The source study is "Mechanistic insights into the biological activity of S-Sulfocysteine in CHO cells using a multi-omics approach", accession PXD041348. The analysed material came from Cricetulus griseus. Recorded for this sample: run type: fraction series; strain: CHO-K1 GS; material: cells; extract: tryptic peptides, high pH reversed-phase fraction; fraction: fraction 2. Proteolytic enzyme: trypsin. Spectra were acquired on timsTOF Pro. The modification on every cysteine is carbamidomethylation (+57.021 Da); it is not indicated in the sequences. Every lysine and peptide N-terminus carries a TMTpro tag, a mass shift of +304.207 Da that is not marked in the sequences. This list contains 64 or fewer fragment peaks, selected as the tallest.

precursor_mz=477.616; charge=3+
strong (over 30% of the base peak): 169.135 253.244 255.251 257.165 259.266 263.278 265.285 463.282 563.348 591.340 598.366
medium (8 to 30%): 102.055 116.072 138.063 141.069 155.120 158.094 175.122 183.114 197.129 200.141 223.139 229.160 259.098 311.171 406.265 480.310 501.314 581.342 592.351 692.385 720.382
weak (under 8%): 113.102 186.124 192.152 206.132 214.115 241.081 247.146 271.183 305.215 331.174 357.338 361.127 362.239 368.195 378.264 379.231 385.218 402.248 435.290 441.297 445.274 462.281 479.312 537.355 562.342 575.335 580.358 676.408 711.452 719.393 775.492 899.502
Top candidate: TGQEIPVNLR
Posterior probability: 99%
Also possible: none in contention
Chemical formula: C56[13C]7H108N16[15N]2O19 | Share of listed intensity explained: 32% | Backbone bonds with an ion: 8 of 9 | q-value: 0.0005 | Source protein: Cytosolic non-specific dipeptidase (Cndp2, G3I692) | Observed mass: 1429.826 Da
Peak annotations:
102.055  imm(E)
158.094  y1-NH3
175.122  y1
305.215  tag ion
311.171  internal-PVN
378.264  a1
385.218  y3-NH3
402.248  y3
406.265  b1
435.290  a2
445.274  b2-H2O
463.282  b2
501.314  y4
563.348  a3
581.342  y5-NH3
591.340  b3
598.366  y5
692.385  a4
711.452  y6
720.382  b4